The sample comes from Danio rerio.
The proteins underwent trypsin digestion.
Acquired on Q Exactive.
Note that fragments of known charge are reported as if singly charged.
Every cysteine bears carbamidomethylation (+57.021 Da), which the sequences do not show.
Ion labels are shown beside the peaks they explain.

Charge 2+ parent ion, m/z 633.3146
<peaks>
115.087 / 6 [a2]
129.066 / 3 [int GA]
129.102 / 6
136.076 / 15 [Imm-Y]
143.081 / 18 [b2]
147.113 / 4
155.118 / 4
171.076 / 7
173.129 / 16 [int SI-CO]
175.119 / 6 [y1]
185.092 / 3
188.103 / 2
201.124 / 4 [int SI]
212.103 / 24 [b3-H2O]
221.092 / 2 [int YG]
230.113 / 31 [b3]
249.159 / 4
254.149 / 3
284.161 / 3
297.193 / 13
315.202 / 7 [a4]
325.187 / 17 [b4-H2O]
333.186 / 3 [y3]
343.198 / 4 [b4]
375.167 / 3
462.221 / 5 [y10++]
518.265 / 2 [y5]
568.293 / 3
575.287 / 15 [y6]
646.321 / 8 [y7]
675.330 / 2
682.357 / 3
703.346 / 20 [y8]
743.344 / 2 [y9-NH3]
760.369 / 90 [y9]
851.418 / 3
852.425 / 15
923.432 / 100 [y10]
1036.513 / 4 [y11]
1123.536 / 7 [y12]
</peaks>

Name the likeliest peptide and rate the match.
* AASIYGGAGGQGTR | 99%

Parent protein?
Keratin, type I cytoskeletal 18 (krt18, Q7ZTS4), residues 34 to 47 (shared; other genes: 1).